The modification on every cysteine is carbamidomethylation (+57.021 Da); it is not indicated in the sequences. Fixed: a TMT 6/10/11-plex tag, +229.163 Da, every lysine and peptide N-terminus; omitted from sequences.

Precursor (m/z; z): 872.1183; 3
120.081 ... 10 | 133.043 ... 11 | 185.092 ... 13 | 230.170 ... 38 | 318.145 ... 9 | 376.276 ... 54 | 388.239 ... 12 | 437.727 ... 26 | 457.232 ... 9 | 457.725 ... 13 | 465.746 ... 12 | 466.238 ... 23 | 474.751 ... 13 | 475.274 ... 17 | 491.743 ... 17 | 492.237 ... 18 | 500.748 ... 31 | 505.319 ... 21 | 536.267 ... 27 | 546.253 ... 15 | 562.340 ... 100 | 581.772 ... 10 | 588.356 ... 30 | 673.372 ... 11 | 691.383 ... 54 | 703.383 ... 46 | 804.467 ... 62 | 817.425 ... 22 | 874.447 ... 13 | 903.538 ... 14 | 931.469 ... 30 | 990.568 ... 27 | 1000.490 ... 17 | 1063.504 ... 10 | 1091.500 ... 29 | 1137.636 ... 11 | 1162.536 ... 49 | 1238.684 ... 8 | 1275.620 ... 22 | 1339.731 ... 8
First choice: SASLDNGGCALTTFSVLEGEK
Reliability: 0.99
PTMs: only the fixed ones
Molecular formula: C106[13C]8H186N26[15N]2O39S
Monoisotopic mass: 2613.3362 Da
Intensity explained: 74%
Cleavages seen: 19 of 20
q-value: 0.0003
Taxon: Homo sapiens
Neutral mass: 2613.333 Da
Order taken from the database: S1-A2
Marked peaks:
- 120.081: imm. F
- 133.043: imm. C(cam)
- 230.170: whole tag
- 376.276: y1
- 388.239: b2
- 475.274: b3
- 505.319: y2
- 562.340: y3
- 588.356: b4
- 673.372: y4-H2O
- 691.383: y4
- 703.383: b5
- 804.467: y5
- 817.425: b6
- 874.447: b7
- 903.538: y6
- 931.469: b8
- 990.568: y7
- 1063.504: a9
- 1091.500: b9
- 1137.636: y8
- 1162.536: b10
- 1238.684: y9
- 1275.620: b11
- 1339.731: y10

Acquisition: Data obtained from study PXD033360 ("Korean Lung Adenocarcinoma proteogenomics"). The material is from Homo sapiens. Proteins were proteolysed with trypsin. Spectra were acquired by HCD fragmentation; the instrument was Q Exactive.